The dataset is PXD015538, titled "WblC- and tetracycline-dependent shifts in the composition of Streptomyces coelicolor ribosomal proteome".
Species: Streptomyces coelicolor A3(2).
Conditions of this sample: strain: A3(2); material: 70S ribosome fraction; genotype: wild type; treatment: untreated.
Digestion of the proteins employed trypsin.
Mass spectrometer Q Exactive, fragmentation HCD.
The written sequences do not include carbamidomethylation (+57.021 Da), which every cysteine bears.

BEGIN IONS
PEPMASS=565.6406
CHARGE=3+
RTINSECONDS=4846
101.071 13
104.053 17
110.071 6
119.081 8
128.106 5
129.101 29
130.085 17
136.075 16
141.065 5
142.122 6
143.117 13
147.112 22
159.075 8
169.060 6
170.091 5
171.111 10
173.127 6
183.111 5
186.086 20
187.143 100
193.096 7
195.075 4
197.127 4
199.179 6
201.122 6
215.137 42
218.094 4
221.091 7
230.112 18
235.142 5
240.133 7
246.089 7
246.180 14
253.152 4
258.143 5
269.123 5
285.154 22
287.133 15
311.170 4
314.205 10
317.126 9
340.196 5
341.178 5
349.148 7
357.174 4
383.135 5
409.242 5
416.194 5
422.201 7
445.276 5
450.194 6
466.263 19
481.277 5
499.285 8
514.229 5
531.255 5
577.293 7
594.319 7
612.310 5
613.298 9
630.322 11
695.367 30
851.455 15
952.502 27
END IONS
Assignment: TLVANMITGVTQGYVK [99%]
Chemical formula: C75H127N19O23S | Calculated mass: 1693.9073 Da | Matched intensity: 86% | From protein: Large ribosomal subunit protein uL6 (rplF, P46786) | Protein positions: 71-86 | Neutral mass: 1693.900 Da | Order not fixed by the main ion series: T1-L2, A4-N5, G9-V10
Labelled peaks:
101.071  immonium Q
104.053  immonium M
129.101  y(1)-H2O
130.085  y(1)-NH3
136.075  immonium Y
141.065  TG-H2O internal
143.117  VA-CO internal
147.112  y(1)
159.075  TG internal
171.111  VA internal
173.127  VT-CO internal
183.111  VT-H2O internal
186.086  AN internal
187.143  a(2)
193.096  GY-CO internal
197.127  b(2)-H2O
201.122  VT internal
215.137  b(2)
218.094  NM-CO internal
221.091  GY internal
230.112  TQ internal
240.133  TGV-H2O internal
246.089  NM internal
246.180  y(2)
258.143  TGV internal
269.123  TQG-H2O internal
285.154  VAN internal
287.133  TQG internal
314.205  b(3)
317.126  ANM internal
349.148  QGY internal
409.242  y(3)
416.194  VANM internal
450.194  TQGY internal
466.263  y(4)
481.277  b(5)-H2O
499.285  b(5)
577.293  y(5)-NH3
594.319  y(5)
612.310  b(6)-H2O
613.298  b(6)-NH3
630.322  b(6)
695.367  y(6)
851.455  y(8)
952.502  y(9)